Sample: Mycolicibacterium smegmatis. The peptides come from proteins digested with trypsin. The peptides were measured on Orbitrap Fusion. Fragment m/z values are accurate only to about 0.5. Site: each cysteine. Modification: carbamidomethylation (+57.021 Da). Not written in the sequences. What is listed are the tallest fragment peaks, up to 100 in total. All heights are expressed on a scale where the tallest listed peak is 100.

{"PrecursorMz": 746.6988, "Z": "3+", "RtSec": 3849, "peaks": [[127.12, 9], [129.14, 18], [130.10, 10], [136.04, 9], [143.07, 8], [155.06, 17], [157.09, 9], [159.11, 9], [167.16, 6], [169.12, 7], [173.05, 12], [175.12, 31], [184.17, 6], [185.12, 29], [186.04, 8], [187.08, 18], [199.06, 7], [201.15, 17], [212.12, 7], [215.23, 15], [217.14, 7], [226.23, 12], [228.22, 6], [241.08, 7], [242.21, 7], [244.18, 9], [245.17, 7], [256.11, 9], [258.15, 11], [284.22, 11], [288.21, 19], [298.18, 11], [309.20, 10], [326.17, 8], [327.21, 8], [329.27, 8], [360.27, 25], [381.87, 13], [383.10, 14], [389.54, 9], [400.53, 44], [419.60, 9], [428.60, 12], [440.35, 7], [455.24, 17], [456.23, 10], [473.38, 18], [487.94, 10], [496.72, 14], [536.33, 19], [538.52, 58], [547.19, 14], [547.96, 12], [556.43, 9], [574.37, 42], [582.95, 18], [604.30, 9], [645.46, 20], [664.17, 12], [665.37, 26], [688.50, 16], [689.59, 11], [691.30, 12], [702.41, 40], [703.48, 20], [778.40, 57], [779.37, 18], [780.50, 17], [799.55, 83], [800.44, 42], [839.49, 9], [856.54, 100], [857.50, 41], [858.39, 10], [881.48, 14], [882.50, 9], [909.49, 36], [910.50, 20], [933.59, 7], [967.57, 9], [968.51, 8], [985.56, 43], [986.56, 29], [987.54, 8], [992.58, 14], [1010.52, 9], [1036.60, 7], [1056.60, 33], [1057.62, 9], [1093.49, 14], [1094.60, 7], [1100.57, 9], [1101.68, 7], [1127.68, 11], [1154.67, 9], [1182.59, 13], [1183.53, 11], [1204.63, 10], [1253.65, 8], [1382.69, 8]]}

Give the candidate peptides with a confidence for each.
TRYDELMTTAAEGPGATLGQR
Chance of being right: 99%

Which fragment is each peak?
y1 175.12, y3 360.27, y4 473.38, y5 574.37, y6 645.46, y7 702.41, y8 799.55, y8(2+) 400.53, y9 856.54, y10 985.56, y11 1056.60, y12 1127.68, b2 258.15, b4 536.33, b6 778.40, b7(2+) 455.24, b8 1010.52, b10 1182.59, b11 1253.65, b12 1382.69, y9-NH3 839.49, y10-H2O 967.57, b8-H2O 992.58, b10-H2O(2+) 582.95, a7 881.48, y5-H2O or b9(2+) 556.43, b5 or y14(2+) 665.37, b7 or y18(2+) 909.49, imm. Y 136.04, y7 M+1 703.48, b6 M+1 779.37, y8 M+1 800.44, y9 M+1 857.50, y10 M+1 986.56, y11 M+1 1057.62, b10 M+1 1183.53

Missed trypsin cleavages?
1: after R2.

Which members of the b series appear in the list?
b2, b4, b6, b7, b8, b10, b11 and b12.

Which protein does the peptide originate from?
Uncharacterized protein MSMEG_6518/MSMEI_6344 (MSMEG_6518, A0R6E3), residues 57 to 77.